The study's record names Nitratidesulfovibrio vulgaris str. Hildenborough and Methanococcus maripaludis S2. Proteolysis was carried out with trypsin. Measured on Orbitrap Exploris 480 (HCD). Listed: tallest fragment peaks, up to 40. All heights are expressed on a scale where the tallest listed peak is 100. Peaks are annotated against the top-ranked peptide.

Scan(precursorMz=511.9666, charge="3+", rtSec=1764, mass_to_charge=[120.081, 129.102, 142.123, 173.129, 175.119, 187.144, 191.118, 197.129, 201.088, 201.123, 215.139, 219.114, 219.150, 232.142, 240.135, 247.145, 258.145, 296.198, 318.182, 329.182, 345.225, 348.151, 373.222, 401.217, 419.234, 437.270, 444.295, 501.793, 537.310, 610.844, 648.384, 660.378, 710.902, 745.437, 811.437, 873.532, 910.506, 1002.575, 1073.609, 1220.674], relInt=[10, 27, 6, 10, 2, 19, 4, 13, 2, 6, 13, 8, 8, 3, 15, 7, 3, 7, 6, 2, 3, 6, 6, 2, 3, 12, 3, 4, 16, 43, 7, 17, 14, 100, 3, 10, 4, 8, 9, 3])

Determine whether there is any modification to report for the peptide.
No, there is none to report.

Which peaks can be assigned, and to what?
y(1) +R (175.12), y(2) +G (232.14), y(3) +I (345.23), y(4) +V (444.30), y(6) +GF (648.38), y(7) +P (745.44), y(7)(2+) (373.22), y(8) +K (873.53), y(8)(2+) (437.27), y(9) +E (1002.58), y(9)(2+) (501.79), y(10) +A (1073.61), y(10)(2+) (537.31), y(11) +F (1220.67), y(11)(2+) (610.84), y(12)(2+) +V (660.38), y(13)(2+) +T (710.90), b(2) +IT (215.14), b(2)-18 (197.13), b(3)-18 (296.20), a(2) (187.14), internal TV-28 (173.13), internal FA-28 (191.12), internal AE (201.09), internal TV (201.12), internal FA (219.11), internal VF-28 (219.15), internal EK-18 (240.14), internal VF (247.15), internal EK (258.15), internal VFA (318.18), internal AEK (329.18), internal PGFV (401.22), imm. F (120.08)

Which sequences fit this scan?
{"ITVFAEKPGFVIGR": "high, 99%"}

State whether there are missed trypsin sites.
No, none.

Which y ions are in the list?
y1, y2, y3, y4, y6, y7, y8, y9, y10, y11, y12 and y13.

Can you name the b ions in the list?
b2.

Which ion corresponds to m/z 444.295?
m/z 444.295 is identified as y(4), representing the last 4 residues (VIGR), charge 1+.